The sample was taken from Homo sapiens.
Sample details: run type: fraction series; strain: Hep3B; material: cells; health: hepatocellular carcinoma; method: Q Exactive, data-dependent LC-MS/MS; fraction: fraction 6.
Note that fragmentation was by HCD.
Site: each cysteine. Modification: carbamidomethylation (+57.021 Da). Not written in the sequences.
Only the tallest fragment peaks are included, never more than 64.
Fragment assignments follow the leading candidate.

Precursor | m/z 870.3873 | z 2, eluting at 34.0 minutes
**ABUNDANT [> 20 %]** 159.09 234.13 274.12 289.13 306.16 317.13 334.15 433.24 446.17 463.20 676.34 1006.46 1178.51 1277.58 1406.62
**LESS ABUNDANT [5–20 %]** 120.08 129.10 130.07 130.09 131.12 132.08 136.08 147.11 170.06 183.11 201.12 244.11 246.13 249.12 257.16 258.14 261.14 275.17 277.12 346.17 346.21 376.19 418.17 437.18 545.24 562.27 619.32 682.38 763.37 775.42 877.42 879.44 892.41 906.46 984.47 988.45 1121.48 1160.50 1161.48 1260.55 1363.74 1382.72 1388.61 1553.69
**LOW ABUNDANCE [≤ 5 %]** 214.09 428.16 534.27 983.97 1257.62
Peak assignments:
ion	m/z
y(1)	147.11
y(2)	275.17
y(3)	346.21
y(4)	433.24
y(5)	619.32
y(6)	676.34
y(7)	763.37
y(8)	877.42
y(9)	1006.46
y(10)	1121.48
y(11)	1178.51
y(12)	1277.58
y(13)	1406.62
y(14)	1553.69
b(2)	334.15
b(3)	463.20
b(4)	562.27
y(1)-H2O	129.10
y(1)-NH3	130.09
y(2)-H2O	257.16
y(2)-NH3	258.14
y(9)-H2O	988.45
y(11)-H2O	1160.50
y(11)-NH3	1161.48
y(12)-NH3	1260.55
y(13)-H2O	1388.61
a(2)	306.16
a(4)	534.27
int(FE-CO)	249.12
int(FE)	277.12
int(FEV)	376.19
int(SGWS)	418.17
imm F	120.08
imm W	159.09
Peptide call: WFEVGDENSGWSAQK
Certainty: 99%
Formula: C78H106N20O26
Calculated mass: 1738.7587 Da
Mass error: +0.8 ppm
Share of listed intensity explained: 69%
From protein: General vesicular transport factor p115 (USO1, O60763)
Taxon: Homo sapiens
Residues the ladder does not order: none